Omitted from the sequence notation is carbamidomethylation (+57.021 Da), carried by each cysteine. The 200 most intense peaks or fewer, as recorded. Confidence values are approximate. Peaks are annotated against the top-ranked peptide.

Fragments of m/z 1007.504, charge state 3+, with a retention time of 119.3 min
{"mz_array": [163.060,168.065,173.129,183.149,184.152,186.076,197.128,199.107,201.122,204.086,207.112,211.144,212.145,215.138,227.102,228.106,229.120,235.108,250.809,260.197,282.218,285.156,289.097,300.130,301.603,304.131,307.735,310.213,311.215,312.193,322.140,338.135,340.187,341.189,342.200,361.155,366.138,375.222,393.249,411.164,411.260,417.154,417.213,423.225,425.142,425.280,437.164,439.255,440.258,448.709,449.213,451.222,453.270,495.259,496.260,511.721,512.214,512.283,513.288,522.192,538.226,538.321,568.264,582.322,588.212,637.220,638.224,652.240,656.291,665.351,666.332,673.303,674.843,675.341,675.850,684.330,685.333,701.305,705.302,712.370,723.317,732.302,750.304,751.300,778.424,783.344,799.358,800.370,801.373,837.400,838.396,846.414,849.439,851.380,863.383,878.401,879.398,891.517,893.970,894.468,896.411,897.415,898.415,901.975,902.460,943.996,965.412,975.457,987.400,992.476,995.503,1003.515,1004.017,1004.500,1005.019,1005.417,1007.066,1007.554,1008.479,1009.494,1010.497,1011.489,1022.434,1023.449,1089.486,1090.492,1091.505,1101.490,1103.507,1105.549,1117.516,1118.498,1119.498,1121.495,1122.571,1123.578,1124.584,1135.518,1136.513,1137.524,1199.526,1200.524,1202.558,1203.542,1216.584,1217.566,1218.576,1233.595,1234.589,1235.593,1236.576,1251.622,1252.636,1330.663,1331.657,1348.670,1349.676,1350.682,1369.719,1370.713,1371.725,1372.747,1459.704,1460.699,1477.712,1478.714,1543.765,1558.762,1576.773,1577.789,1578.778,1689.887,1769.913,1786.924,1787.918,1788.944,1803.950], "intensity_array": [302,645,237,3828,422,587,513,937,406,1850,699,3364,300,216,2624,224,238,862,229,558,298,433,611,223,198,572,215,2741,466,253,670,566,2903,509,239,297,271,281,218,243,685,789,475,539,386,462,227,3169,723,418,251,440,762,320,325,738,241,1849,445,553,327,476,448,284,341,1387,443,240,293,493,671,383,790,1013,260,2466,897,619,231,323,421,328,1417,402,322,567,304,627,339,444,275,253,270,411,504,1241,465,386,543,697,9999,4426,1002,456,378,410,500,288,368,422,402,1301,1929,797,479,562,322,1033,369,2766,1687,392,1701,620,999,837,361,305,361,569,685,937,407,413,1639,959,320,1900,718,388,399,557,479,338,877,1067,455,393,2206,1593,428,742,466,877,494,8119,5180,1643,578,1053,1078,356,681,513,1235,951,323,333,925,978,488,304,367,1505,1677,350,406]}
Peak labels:
173.13  int. SI-CO
183.15  int. PI-CO
184.15  int. PI-CO M+1
197.13  int. VP
199.11  int. EP-CO
201.12  int. SI
207.11  a2
211.14  int. PI
212.15  int. PI M+1
227.10  int. EP
228.11  int. EP M+1
229.12  int. VE
235.11  b2
260.20  y2
285.16  int. NGI
289.10  int. CQ
300.13  int. QNG
304.13  b3-H2O
310.21  int. IVP
311.22  int. IVP M+1
322.14  b3
340.19  int. PEI
341.19  int. PEI M+1
342.20  int. IVE
361.16  int. SIC
375.22  y3
417.15  int. CQQ
417.21  b4-H2O
425.14  int. DGDH
439.26  int. PIVE
440.26  int. PIVE M+1
448.71  y8++
449.21  y8++ M+1
453.27  int. PEIL
495.26  y4-NH3
512.28  y4
513.29  y4 M+1
522.19  int. PDGDH
637.22  int. PDGDHD
638.22  int. PDGDHD M+1
665.35  int. PIVEPE
674.84  y12++
675.34  y12++ M+1
684.33  y6
685.33  y6 M+1
705.30  b6-H2O
723.32  b6
799.36  y7
878.40  y8-H2O
879.40  y8-H2O M+1
893.97  y16++
894.47  y16++ M+1
896.41  y8
897.42  y8 M+1
898.42  y8 M+2
965.41  b8
992.48  y9-NH3
1005.42  b9-NH3
1009.49  y9
1010.50  y9 M+1
1022.43  b9
1105.55  y10-NH3
1117.52  b10-H2O
1118.50  b10-NH3
1119.50  b10-NH3 M+1
1122.57  y10
1123.58  y10 M+1
1124.58  y10 M+2
1135.52  b10
1136.51  b10 M+1
1137.52  b10 M+2
1216.58  b11-H2O
1217.57  b11-NH3
1218.58  b11-NH3 M+1
1234.59  b11
1235.59  b11 M+1
1251.62  y11
1252.64  y11 M+1
1330.66  y12-H2O
1331.66  y12-H2O M+1
1348.67  y12
1349.68  y12 M+1
1350.68  y12 M+2
1459.70  y13-H2O
1460.70  y13-H2O M+1
1477.71  y13
1478.71  y13 M+1
1558.76  y14-H2O
1576.77  y14
1577.79  y14 M+1
1786.92  y16
1787.92  y16 M+1
Putative peptide: YASICQQNGIVPIVEPEILPDGDHDLK
Posterior probability: 99%
Runners-up: none in contention
Explained intensity: 73% | Cleavages seen: 19 of 26

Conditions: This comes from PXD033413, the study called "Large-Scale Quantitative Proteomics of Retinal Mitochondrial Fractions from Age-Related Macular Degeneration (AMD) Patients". The origin of the sample is Homo sapiens. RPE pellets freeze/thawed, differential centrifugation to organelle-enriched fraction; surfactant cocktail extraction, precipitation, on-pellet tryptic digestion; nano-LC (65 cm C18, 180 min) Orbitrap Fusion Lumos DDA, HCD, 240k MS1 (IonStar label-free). Sample conditions: material: retinal pigment epithelium, organelle-enriched fraction; clinical group: early AMD (Minnesota Grading System stage 2). Enzyme: trypsin. Run on Orbitrap Fusion Lumos.